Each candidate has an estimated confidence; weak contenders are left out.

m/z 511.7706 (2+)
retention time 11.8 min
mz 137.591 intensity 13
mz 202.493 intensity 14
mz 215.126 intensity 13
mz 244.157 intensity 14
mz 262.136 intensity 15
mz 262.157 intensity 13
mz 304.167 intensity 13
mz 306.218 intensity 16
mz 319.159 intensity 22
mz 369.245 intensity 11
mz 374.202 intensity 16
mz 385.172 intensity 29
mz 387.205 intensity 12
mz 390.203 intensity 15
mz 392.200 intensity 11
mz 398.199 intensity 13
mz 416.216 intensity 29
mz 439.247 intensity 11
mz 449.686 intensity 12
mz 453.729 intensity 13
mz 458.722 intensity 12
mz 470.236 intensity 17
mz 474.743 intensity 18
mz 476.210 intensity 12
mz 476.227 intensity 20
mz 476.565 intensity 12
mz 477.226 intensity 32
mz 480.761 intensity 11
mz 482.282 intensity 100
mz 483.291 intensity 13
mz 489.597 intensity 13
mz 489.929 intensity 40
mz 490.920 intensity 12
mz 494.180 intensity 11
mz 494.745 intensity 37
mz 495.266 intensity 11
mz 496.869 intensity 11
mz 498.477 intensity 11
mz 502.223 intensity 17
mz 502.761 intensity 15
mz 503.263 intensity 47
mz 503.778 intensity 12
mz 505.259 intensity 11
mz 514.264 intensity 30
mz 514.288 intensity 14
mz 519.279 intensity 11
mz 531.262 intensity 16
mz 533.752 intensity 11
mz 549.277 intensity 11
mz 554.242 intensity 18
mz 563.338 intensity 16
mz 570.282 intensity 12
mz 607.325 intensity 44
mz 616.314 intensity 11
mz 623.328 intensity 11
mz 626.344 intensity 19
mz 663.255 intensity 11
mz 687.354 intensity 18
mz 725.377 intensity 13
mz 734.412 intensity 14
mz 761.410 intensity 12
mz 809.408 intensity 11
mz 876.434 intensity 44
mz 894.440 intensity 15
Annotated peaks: precursor-NH3(2+) (503.263); b6 (607.325); b9 (876.434); y4 (416.216); y3 (319.159); b7-NH3 (687.354); precursor-H2O(2+) (502.761); y2 (262.136); b6(2+) (304.167); y4-H2O (398.199); b8 (761.410); y5-H2O (495.266); b4 (439.247); y9 (809.408)
Sequence: (+57.02)-RGPAAPPGDK [25%]; something else [75%]
Precursor neutral mass: 1021.527 Da

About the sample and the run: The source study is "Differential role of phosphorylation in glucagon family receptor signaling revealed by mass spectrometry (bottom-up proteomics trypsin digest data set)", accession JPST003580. The sample under study is from Homo sapiens. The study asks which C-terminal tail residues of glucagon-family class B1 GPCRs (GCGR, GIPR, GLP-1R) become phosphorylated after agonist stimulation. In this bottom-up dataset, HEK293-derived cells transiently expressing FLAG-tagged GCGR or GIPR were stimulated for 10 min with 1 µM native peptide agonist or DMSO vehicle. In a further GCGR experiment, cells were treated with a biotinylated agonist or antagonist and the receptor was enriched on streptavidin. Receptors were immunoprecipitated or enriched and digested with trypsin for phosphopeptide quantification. Protease: trypsin.